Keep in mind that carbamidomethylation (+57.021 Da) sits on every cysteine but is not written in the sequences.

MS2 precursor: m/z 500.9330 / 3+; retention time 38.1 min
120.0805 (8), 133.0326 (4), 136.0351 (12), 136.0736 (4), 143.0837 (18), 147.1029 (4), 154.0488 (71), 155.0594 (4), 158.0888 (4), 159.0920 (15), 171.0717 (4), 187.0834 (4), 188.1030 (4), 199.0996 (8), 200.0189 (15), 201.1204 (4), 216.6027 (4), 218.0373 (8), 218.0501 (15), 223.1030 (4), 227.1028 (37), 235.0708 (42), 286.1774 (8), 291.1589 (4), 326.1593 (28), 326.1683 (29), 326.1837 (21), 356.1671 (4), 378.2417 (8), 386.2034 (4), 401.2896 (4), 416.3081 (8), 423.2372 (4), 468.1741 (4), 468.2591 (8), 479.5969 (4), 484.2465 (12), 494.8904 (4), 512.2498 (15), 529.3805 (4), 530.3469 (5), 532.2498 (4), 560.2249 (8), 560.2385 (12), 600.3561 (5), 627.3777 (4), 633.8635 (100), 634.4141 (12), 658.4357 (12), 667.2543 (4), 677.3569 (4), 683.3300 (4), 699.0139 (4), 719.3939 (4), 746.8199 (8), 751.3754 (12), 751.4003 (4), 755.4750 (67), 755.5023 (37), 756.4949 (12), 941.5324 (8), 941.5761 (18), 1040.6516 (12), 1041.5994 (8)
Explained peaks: y3 (416.3081), y4 (529.3805), y5 (658.4357), y6 (755.4750), y6(2+) (378.2417), y7 (941.5761), y8 (1040.6516), y10(2+) (633.8635), b2 (235.0708), b5 (560.2385), y2-NH3 (286.1774), a5 (532.2498), precursor-CH4SO(3+) (479.5969), internal-PEV (326.1683), internal-PEVW (512.2498), W immonium (159.0920)
Proposed sequence: SM[Oxidation]PEVWPEIIRK
ID confidence: 99%
Also possible: none close
Precursor error: -2.3 ppm
Explained intensity: 43%
Bonds covered: 7 of 11
Measured neutral mass: 1499.777 Da
Residues the ladder does not order: S1-M2, P3-E4, I10-K12

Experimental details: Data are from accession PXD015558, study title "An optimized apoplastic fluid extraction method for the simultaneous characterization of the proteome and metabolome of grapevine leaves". This sample is of Vitis vinifera origin. Sample conditions: material: leaf apoplastic fluid; extract: apoplastic proteins, methanol/ammonium acetate precipitated, in-gel trypsin digest. Peptides were produced with trypsin as the protease. Which instrument? TripleTOF 6600.